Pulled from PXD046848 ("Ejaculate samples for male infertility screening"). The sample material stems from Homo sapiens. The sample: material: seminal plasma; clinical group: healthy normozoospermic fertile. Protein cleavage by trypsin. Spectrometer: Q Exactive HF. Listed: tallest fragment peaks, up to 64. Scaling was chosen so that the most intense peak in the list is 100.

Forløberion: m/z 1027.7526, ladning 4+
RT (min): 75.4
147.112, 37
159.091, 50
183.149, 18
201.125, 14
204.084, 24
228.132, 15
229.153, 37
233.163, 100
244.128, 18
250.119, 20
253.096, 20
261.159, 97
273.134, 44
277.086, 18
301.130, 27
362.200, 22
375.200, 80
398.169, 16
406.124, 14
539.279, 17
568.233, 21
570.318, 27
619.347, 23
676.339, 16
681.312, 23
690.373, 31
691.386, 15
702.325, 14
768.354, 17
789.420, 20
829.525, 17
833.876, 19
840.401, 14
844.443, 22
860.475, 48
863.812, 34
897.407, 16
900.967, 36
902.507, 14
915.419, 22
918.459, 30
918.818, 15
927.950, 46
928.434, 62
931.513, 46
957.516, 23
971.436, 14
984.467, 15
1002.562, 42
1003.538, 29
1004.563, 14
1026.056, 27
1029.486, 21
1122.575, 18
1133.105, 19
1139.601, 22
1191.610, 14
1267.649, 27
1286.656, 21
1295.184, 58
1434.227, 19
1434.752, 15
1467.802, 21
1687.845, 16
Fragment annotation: 147.112 (y1 +K); 362.200 (y3 +TN); 619.347 (y6 +GSL); 690.373 (y7 +A); 860.475 (y9 +GI); 931.513 (y10 +A); 1002.562 (y11 +A); 1139.601 (y12 +H); 570.318 (y12^2); 1267.649 (y14 +GA); 1467.802 (y16 +SL); 1687.845 (y18 +GY); 844.443 (y18^2); 900.967 (y19^2 +L); 957.516 (y20^2 +L); 1026.056 (y21^2 +H); 1295.184 (y26^2); 863.812 (y26^3); 261.159 (b2 +FI); 375.200 (b3 +N); 244.128 (y2-NH3); 1122.575 (y12-NH3); 1286.656 (y26-NH3^2); 233.163 (a2); 228.132 (IN internal); 273.134 (NW-CO internal); 277.086 (M[Oxidation]E internal); 301.130 (NW internal); 406.124 (M[Oxidation]EE internal); 539.279 (PLDNV internal); 676.339 (PLDNVH internal); 159.091 (imm. W)
Candidates: {"FINWM[Oxidation]EEEFNYPLDNVHLLGYSLGAHAAGIAGSLTNK": "very likely"}
PTMs: oxidation on M5
Theoretical neutral mass: 4106.9837 Da
Matched intensity: 62%
Backbone bonds with an ion: 17 of 36
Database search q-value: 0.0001
Protein match: Lipoprotein lipase (LPL, P06858)
Location: 138-174
Precursor neutral mass: 4106.981 Da
Order not fixed by the main ion series: F1-I2, W4-Y11, P12-V16, G20-Y21, S22-L23, G24-A25, G29-I30, G32-L34, T35-N36